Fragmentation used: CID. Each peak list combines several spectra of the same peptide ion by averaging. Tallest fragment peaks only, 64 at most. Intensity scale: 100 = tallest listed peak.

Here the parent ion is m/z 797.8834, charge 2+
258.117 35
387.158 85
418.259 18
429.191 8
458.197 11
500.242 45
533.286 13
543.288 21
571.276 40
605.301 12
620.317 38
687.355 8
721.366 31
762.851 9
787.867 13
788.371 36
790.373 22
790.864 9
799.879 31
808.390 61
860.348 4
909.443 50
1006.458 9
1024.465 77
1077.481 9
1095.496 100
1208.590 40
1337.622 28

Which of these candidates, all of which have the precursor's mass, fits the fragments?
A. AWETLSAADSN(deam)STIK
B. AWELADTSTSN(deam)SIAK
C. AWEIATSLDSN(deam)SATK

B, peptide AWELADTSTSN(deam)SIAK.

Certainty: 99%
Fragment ions:
258.117 b2
387.158 b3
418.259 y4
429.191 int(ELAD)
500.242 b4
533.286 y5
543.288 a5
571.276 b5
620.317 y6
721.366 y7
790.373 y8-H2O
808.390 y8
909.443 y9
1006.458 y10-H2O
1024.465 y10
1077.481 y11-H2O
1095.496 y11
1208.590 y12
1337.622 y13